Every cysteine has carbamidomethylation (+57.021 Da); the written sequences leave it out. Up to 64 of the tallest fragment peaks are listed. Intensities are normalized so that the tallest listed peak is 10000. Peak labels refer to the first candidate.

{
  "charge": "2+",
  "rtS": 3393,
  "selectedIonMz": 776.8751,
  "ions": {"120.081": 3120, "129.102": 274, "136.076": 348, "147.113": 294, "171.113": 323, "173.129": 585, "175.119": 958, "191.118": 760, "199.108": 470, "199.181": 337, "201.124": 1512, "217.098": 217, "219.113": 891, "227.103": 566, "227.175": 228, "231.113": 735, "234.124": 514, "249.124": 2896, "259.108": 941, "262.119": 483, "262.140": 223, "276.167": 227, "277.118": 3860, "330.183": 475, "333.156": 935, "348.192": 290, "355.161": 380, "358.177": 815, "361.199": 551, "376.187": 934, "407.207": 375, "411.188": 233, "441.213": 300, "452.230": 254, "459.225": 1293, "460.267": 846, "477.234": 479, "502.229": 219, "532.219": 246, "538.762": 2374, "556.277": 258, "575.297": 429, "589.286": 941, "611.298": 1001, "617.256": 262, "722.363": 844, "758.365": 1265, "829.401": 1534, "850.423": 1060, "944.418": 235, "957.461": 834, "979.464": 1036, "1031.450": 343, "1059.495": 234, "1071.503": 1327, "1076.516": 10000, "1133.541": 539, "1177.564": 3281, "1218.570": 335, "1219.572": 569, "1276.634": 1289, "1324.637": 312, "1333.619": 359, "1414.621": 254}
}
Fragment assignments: 175.12 -> y1 | 361.20 -> y2 | 460.27 -> y3 | 575.30 -> y4 | 722.36 -> y5 | 850.42 -> y6 | 979.46 -> y7 | 1076.52 -> y8 | 538.76 -> y8²⁺ | 1177.56 -> y9 | 589.29 -> y9²⁺ | 1276.63 -> y10 | 277.12 -> b2 | 376.19 -> b3 | 477.23 -> b4 | 1059.50 -> y8-NH3 | 259.11 -> b2-H2O | 358.18 -> b3-H2O | 459.23 -> b4-H2O | 556.28 -> b5-H2O | 249.12 -> a2 | 348.19 -> a3 | 171.11 -> TP-CO internal | 173.13 -> VT-CO internal | 199.11 -> TP internal | 201.12 -> VT internal | 227.10 -> PE internal | 355.16 -> PEQ internal | 502.23 -> PEQF internal | 617.26 -> PEQFD internal | 120.08 -> imm F
Candidates, best first: {"EFVTPEQFDVWR": "99%"}
Modifications: none
Elemental formula: C73H101N17O21
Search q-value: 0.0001
Protein: Lipoyl synthase 1 (lipA1, P72980)
Measured neutral mass: 1551.736 Da
Another precursor seems to contribute: FANFNQAFGFMTR/2 at m/z 775.86, with 219.11 -> b2 | 276.17 -> y2 | 333.16 -> b3 | 407.21 -> y3 | 611.30 -> y5 | 758.37 -> y6 | 829.40 -> y7 | 957.46 -> y8 | 1071.50 -> y9 | 1218.57 -> y10

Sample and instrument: Sample species: Synechocystis sp. PCC 6803 substr. GT-I. The protease used was trypsin. The instrument was Q Exactive HF, and the fragmentation method was HCD.